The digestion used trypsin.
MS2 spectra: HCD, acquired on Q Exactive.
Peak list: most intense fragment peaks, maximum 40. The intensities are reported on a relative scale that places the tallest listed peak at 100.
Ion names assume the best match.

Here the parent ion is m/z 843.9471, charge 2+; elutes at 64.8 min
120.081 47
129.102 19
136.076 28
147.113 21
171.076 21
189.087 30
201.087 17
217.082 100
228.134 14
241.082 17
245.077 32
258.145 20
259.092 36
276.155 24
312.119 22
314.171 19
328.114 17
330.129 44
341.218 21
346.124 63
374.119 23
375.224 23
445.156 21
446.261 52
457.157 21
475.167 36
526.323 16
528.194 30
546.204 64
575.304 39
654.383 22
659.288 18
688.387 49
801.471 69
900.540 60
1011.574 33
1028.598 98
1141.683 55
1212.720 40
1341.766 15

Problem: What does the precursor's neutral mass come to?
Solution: From (m/z − 1.00728) × 2 we get 1685.880 Da.

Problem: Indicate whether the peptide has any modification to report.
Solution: No.

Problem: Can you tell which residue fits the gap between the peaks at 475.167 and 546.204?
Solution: Observed 71.037, residue mass 71.037, matched to alanine (A).

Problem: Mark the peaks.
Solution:
* 147.113 = y1 +K
* 276.155 = y2 +E
* 375.224 = y3 +V
* 446.261 = y4 +A
* 575.304 = y5 +E
* 688.387 = y6 +L
* 801.471 = y7 +I
* 900.540 = y8 +V
* 1028.598 = y9 +Q
* 1141.683 = y10 +I
* 1212.720 = y11 +A
* 1341.766 = y12 +E
* 217.082 = b2 +TD
* 346.124 = b3 +E
* 475.167 = b4 +E
* 546.204 = b5 +A
* 659.288 = b6 +I
* 129.102 = y1-H2O
* 258.145 = y2-H2O
* 1011.574 = y9-NH3
* 328.114 = b3-H2O
* 457.157 = b4-H2O
* 528.194 = b5-H2O
* 189.087 = a2
* 201.087 = internal EA
* 228.134 = internal QV
* 241.082 = internal EE-H2O
* 245.077 = internal DE
* 259.092 = internal EE
* 312.119 = internal EEA-H2O
* 314.171 = internal EAI
* 330.129 = internal EEA
* 341.218 = internal IQV
* 374.119 = internal DEE
* 445.156 = internal DEEA

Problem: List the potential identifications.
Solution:
- TDEEAIQVILEAVEK - very strong

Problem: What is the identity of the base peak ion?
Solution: m/z 217.082: b2, the first 2 residues (TD), charge 1+.

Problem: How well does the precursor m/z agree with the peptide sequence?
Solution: Error +4.3 ppm vs. calculated m/z 843.9434.

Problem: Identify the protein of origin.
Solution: Enolase (eno, A3DBQ5, Acetivibrio thermocellus), residues 217 to 231.

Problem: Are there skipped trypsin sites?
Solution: No.